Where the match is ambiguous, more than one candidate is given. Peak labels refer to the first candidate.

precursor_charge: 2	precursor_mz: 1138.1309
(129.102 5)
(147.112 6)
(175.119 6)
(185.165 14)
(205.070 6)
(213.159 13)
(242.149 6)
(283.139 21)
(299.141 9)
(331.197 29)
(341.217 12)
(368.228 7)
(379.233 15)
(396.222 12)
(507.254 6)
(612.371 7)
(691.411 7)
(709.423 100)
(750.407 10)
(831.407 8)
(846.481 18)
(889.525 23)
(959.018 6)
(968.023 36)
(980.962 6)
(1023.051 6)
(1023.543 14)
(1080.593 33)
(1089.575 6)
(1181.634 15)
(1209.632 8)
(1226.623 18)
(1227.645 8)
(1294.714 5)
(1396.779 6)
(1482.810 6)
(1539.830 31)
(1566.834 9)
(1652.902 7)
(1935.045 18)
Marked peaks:
y1 +K: 147.11
y3 +PS: 331.20
y6 +PAL: 612.37
y7 +P: 709.42
y8 +H: 846.48
y10 +PH: 1080.59
y11 +T: 1181.63
y12 +L: 1294.71
y14 +ST: 1482.81
y15 +G: 1539.83
y16 +L: 1652.90
y19 +PAN: 1935.05
y19^2: 968.02
b2 +VL: 213.16
b3 +Q: 341.22
b15: 1566.83
y1-H2O: 129.10
y7-H2O: 691.41
y19-H2O^2: 959.02
y20-H2O^2: 1023.05
y20-NH3^2: 1023.54
a2: 185.17
int. LQ: 242.15
int. PAN: 283.14
int. PPAL: 379.23
int. PANL: 396.22
Sequence: VLQPANLGSTLTPHHPPALPSK
ID confidence: 99%
Modified residues: none
Formula: C103H167N29O29
Calculated monoisotopic mass: 2274.2485 Da
Error: -0.5 ppm
Share of listed intensity explained: 78%
Species: Homo sapiens
Neutral mass: 2274.247 Da
Order taken from the database: V1-L2, P4-N6, S9-T10, P13-H14, P17-L19, P20-S21

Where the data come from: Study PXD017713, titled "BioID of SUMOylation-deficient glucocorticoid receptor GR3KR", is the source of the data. Sample species: Homo sapiens. Sample details: strain: Flp-In 293 T-REx; material: cells; genotype: BirA*-GR3KR SUMOylation-deficient glucocorticoid receptor (K277,293,703R), tetracycline-inducible; treatment: dexamethasone; time: 6 h; extract: Strep-Tactin biotin pull-down. Protease: trypsin. The instrument in this experiment was LTQ Orbitrap Elite; ions were fragmented by HCD.